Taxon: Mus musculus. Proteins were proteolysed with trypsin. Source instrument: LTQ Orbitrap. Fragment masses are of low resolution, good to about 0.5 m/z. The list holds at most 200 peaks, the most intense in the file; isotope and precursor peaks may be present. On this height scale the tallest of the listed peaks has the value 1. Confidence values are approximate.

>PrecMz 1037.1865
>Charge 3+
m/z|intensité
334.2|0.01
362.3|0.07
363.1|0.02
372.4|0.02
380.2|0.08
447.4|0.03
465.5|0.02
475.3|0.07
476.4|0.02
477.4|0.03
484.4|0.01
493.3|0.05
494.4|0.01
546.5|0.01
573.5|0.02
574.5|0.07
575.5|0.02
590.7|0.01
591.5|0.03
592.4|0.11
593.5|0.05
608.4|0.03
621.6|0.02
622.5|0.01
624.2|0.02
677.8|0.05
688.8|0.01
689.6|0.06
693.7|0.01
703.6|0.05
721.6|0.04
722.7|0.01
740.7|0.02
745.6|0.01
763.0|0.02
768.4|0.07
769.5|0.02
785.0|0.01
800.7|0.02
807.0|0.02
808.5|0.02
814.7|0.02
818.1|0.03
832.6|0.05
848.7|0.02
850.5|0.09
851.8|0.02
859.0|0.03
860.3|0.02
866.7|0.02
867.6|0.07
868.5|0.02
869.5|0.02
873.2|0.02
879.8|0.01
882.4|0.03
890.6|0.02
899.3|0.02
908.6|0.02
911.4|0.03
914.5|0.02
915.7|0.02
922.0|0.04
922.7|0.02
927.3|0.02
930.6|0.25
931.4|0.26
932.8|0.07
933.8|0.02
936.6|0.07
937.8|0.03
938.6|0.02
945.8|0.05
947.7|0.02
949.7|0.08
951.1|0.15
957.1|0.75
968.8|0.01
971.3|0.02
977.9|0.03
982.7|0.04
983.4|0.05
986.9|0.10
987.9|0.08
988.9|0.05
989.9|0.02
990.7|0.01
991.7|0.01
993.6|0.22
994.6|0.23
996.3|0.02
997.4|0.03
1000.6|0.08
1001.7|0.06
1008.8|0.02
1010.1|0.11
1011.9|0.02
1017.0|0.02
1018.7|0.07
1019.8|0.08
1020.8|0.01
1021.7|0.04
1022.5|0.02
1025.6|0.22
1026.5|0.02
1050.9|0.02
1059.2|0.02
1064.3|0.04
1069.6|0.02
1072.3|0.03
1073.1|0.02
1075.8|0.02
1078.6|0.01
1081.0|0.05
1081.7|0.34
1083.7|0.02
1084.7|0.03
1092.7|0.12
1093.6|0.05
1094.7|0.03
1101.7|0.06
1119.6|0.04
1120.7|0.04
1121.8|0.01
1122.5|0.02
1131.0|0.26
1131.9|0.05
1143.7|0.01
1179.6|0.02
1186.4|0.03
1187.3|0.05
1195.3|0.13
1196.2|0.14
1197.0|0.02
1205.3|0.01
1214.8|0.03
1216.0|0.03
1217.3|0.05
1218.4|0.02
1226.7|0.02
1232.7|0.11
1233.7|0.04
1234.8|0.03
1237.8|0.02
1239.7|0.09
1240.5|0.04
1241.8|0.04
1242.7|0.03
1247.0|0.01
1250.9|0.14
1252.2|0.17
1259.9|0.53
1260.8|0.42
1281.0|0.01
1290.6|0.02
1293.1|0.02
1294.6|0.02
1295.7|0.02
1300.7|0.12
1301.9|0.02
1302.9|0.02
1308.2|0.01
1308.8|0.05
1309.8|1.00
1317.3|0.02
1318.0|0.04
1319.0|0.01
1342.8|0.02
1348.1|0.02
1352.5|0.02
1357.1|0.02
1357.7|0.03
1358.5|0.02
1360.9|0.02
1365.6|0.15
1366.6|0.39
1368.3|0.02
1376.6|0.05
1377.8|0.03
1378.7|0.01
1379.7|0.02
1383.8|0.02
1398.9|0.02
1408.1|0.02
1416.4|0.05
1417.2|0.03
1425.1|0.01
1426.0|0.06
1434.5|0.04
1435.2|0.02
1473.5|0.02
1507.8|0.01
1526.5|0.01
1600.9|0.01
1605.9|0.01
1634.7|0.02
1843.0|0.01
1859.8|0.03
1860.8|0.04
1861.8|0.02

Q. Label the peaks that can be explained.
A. 477.4 y4, 936.6 y8, 993.6 y9 +G, 1092.7 y10 +V, 1239.7 y11 +F, 818.1 y14(2+) +EEH, 930.6 y16(2+) +PK, 986.9 y17(2+) +L, 1131.0 y20(2+) +VST, 1195.3 y21(2+) +E, 1259.9 y22(2+) +E, 1365.6 y24(2+) +LV, 1434.5 y25(2+) +H, 994.6 y26(3+) +L, 592.4 b5, 850.5 b7 +EE, 949.7 b8 +V, 1059.2 b18(2+), 1217.3 b21(2+) +GQM, 1317.3 b23(2+) +SL, 1360.9 b24(2+) +S, 362.3 b3-18, 574.5 b5-18, 832.6 b7-18, 1018.7 b9-18, 1250.9 y22-18(2+) or b11, 363.1 b3-18 13C, 575.5 b5-18 13C, 593.5 b5 13C, 1093.6 y10 13C, 1240.5 y11 13C

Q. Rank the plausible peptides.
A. ELHLVEEVSTLPKEEHFVGQMSLSENK
Confidence: very high

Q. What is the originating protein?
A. PDZ domain-containing protein 8 (Pdzd8, B9EJ80), residues 807 to 833.

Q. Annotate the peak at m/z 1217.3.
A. Peak at m/z 1217.3, assigned b21(2+): the first 21 residues (ELHLVEEVSTLPKEEHFVGQM), charge 2+.

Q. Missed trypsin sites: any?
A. Uncut after K13; total 1.